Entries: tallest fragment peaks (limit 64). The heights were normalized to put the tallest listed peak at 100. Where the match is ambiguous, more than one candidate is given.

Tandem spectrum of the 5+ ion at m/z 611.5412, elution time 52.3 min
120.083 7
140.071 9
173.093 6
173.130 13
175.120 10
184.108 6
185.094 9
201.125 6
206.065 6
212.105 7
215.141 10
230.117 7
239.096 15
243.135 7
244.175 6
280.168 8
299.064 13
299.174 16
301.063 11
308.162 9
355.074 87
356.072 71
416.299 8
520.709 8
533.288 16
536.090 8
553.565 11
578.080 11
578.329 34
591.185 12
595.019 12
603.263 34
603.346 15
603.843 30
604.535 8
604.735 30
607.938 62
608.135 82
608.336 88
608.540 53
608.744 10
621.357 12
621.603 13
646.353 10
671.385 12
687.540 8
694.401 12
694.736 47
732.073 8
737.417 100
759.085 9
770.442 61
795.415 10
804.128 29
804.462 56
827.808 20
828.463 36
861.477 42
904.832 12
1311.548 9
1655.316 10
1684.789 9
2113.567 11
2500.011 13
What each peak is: y1 at 175.12, y3 at 416.30, y10++ at 621.36, y18+++ at 694.40, y19+++ at 737.42, y20+++ at 770.44, y21+++ at 804.13, y22+++ at 827.81, y23+++ at 861.48, b2 at 230.12, b2-H2O at 212.11, precursor-H2O^5 at 607.94, precursor-NH3^5 at 608.14, imm F at 120.08, precursor-NH3^5 iso1 at 608.34, precursor-NH3^5 iso2 at 608.54, precursor-NH3^5 iso3 at 608.74, y21+++ iso1 at 804.46
Leading candidate: QTIETATVEAVEAREAIRGFSLQHKIR - 0.90
Formula: C132H221N41O42
Calculated monoisotopic mass: 3052.6418 Da
Precursor mass error: +9.1 ppm
Cleavages seen: 10 of 26
Measured neutral mass: 3052.670 Da
Stretches of unproven order: Q1-T2, I3-E4, A10-I17, R18-H24, K25-I26

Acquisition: The sample was obtained from Homo sapiens. Cleavage enzyme: trypsin. These are HCD spectra.